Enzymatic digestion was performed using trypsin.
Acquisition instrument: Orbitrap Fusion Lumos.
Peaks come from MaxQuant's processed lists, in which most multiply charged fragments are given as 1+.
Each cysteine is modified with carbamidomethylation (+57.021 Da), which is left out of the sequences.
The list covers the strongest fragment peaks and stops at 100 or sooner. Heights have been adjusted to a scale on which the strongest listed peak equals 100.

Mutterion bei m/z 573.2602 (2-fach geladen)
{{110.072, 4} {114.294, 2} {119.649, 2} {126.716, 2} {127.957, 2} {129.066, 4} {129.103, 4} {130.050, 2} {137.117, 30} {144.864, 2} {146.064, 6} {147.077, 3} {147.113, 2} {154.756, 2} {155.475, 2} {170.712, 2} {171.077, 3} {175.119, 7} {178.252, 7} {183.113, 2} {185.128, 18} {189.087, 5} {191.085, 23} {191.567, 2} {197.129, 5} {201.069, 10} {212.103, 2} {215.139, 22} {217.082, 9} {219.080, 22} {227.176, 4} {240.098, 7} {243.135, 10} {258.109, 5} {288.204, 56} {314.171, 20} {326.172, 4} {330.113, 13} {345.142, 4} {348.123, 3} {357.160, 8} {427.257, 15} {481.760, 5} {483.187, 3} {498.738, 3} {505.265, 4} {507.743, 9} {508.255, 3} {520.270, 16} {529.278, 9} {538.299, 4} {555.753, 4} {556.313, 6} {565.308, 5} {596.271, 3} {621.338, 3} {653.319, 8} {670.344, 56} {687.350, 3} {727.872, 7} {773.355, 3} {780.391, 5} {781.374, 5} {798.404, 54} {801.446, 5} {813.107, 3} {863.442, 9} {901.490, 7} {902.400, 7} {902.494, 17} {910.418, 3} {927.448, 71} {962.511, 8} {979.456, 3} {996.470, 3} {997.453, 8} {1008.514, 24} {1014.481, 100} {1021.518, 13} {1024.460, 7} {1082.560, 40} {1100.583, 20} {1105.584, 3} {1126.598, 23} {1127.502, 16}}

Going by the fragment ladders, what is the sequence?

Neutral precursor mass: 1144.506 Da, from m/z 573.2602 at charge 2+.

y ions read from the C-terminal end; the starting point is water plus a proton (19.018):
y1 185.128: +166.110 = R(+10.01)
y2 314.171: +129.043 = E
y3 427.257: +113.086 = L/I
y5 670.344: +243.087 = a mass that would fit D + Q, or E + N, or G + W
y6 798.404: +128.060 = Q
y7 927.448: +129.044 = E
y8 1014.481: +87.033 = S
What is left from the last y ion to MH+: 131.03 = M

b-ion ladder, read starting at the N-terminus, from a single proton (1.007):
b2 219.080: +218.073 = a mass that would fit A + M(+15.99), or M + S
b3 348.123: +129.043 = E

Reading, N- to C-terminus: MSEQ(243.087 Da)LER(+10) (unresolved stretches are given as masses). L = Leu or Ile.

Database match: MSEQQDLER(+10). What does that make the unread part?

243.087 Da is QD, whose residues add up to 243.086.
The whole peptide comes to 1144.506 Da, against 1144.506 measured.

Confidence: confident, 99%
Matched peaks:
ion	m/z
y1	185.128
int. SE-28	189.087
a2	191.085
b2-18	201.069
int. LE-28	215.139
int. SE	217.082
b2	219.080
int. EQ-18	240.098
int. LE	243.135
int. EQ	258.109
y2	314.171
b3-18	330.113
int. SEQ	345.142
b3	348.123
y3	427.257
y8-18^2	498.738
y8^2	507.743
y5-17	653.319
y5	670.344
y6-18	780.391
y6-17	781.374
y6	798.404
y7-17	910.418
y7	927.448
y8-18	996.470
y8-17	997.453
y8	1014.481